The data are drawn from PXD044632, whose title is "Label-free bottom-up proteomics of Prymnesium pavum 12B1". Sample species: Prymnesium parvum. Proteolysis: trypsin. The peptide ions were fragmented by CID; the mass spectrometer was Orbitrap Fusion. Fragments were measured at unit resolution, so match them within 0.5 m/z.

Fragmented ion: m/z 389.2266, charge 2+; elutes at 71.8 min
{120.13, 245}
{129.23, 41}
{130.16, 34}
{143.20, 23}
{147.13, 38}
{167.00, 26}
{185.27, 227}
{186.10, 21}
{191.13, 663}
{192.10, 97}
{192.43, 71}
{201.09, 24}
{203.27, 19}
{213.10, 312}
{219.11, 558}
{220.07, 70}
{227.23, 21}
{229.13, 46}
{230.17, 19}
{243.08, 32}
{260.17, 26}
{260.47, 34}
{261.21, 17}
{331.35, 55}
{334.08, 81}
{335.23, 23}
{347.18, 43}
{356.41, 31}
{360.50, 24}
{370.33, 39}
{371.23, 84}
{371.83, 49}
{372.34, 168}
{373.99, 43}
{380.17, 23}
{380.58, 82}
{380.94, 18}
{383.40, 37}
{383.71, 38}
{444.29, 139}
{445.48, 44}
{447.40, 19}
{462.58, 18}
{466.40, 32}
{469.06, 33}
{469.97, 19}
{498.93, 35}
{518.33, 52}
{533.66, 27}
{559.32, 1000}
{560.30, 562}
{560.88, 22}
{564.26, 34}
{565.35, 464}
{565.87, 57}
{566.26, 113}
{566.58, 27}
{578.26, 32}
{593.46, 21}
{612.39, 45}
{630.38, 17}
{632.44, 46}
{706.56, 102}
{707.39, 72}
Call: AFDLALK [0.99]
Modified residues: none; Share of listed intensity explained: 46%; Bonds covered: 6 of 6; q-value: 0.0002; Species: Prymnesium parvum; Observed mass: 776.439 Da; Order not fixed by the main ion series: none
Fragment matches:
ion	m/z
Imm-F	120.13
y1	147.13
a2	191.13
b2-H2O	201.09
b2	219.11
y2	260.17
y3	331.35
b3	334.08
y4	444.29
y4 iso1	445.48
b5	518.33
y5	559.32
y6	706.56